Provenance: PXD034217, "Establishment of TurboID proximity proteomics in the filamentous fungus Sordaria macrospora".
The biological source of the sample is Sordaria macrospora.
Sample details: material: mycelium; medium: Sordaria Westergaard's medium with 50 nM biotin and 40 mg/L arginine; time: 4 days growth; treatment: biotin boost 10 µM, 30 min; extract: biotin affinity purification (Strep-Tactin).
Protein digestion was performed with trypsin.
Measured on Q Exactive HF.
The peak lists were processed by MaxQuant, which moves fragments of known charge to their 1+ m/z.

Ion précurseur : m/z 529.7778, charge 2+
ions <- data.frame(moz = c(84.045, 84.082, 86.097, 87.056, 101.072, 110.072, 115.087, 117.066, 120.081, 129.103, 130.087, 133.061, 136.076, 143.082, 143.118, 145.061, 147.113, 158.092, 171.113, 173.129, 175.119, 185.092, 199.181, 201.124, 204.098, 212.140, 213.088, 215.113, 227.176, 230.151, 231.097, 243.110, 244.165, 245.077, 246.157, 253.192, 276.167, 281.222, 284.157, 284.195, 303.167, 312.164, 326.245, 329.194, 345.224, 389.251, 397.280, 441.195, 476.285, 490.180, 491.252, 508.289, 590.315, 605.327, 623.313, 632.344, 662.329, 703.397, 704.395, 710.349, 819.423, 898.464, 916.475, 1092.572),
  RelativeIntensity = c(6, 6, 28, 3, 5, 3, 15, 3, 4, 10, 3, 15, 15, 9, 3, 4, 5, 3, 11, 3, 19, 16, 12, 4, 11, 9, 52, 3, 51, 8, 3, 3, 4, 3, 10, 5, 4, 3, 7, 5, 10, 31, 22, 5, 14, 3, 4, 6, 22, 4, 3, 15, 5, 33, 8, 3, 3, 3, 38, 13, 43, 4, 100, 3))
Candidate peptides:
- AAPDVESITR | almost certain
Elemental formula: C44H75N13O17
Calculated monoisotopic mass: 1057.5404 Da
Backbone bonds with an ion: 8 of 9
From protein: Methyltransferase domain-containing protein (SMACR_09004, A0A8S8ZZT5)
Position in protein: 243-252
Species: Sordaria macrospora
Measured neutral mass: 1057.541 Da
Stretches of unproven order: none
Annotated peaks:
916.475  y(8)
213.088  internal-PD
819.423  y(7)
704.395  y(6)
605.327  y(5)
86.097  Imm-L/I
476.285  y(4)
175.119  y(1)
185.092  internal-PD-CO
115.087  a(2)
303.167  y(5)++
143.082  b(2)
212.140  a(3)
84.045  Imm-E-H2O
441.195  internal-PDVE
898.464  y(8)-H2O
201.124  internal-SI
276.167  y(2)
173.129  internal-SI-CO
389.251  y(3)
158.092  y(1)-NH3